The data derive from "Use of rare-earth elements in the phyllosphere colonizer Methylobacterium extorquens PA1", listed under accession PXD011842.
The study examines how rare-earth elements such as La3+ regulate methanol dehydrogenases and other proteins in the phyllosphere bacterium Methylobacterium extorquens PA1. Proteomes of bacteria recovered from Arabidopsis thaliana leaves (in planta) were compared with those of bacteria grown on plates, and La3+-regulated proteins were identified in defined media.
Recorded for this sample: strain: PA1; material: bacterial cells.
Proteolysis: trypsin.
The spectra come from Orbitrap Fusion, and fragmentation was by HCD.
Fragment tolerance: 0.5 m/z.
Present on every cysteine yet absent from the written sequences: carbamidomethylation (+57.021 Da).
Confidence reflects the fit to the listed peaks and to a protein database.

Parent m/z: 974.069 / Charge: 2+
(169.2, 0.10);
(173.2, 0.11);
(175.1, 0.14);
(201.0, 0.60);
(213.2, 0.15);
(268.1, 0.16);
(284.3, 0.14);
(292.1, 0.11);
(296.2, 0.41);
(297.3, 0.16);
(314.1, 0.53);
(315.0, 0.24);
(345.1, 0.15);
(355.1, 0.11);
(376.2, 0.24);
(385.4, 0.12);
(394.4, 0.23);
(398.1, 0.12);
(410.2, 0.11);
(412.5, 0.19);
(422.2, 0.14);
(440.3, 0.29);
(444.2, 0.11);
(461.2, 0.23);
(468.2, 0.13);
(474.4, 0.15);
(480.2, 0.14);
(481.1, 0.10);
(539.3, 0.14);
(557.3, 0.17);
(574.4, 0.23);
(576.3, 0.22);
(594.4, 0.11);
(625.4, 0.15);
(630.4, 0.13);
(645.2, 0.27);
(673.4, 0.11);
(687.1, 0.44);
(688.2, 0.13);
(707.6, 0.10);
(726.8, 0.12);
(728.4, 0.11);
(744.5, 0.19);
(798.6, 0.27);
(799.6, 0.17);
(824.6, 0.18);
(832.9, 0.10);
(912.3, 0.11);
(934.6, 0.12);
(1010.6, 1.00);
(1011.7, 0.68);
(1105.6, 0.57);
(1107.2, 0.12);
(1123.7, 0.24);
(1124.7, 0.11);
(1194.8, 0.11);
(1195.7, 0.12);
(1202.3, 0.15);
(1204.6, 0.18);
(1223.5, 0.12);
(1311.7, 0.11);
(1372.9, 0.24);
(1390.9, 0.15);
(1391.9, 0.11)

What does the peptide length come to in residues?
Its length is 20 residues.

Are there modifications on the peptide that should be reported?
No.

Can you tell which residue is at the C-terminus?
Residue: arginine (R).

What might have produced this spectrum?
{"VTLVSGPVAIPDPAGVTVVR": "firm"}

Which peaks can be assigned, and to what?
1010.6 -> y10, 1011.7 -> y10 13C, 201.0 -> b2, 314.1 -> b3, 687.1 -> y14-H2O^2+, 296.2 -> b3-H2O, 798.6 -> y8, 1372.9 -> y14-H2O, 1123.7 -> y11, 824.6 -> b9, 799.6 -> y8 13C, 557.3 -> b6, 1390.9 -> y14, 474.4 -> y4, 175.1 -> y1, 539.3 -> b6-H2O, 630.4 -> y6, 385.4 -> a4, 1391.9 -> y14 13C, 1194.8 -> y12, 173.2 -> a2, 1124.7 -> y11 13C

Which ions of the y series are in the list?
y1, y4, y6, y8, y10, y11, y12 and y14.

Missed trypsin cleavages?
Count: 0.